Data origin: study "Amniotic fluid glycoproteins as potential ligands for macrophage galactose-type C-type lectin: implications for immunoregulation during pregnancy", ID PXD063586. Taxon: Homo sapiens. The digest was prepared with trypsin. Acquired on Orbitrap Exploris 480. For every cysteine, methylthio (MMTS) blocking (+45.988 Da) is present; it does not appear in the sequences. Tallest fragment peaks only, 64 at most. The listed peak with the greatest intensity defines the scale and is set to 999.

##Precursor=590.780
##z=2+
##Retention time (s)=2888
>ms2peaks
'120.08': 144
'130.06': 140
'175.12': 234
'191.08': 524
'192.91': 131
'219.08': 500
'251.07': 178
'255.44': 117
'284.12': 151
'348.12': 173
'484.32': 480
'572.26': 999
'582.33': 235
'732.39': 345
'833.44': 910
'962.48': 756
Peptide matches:
1. M[Oxidation]AETCVPVLR (prob. 0.99)
PTMs: oxidation on M1; Theoretical neutral mass: 1179.5450 Da; Matched intensity: 68%; Bonds covered: 5 of 9; Protein: Uromodulin (UMOD, P07911); Species: Homo sapiens; Stretches of unproven order: M1-A2, C5-V6, P7-L9
Annotation:
y1: 175.12
y4: 484.32
y6: 732.39
y7: 833.44
y8: 962.48
b2: 219.08
b3: 348.12
b3-CH4SO: 284.12
a2: 191.08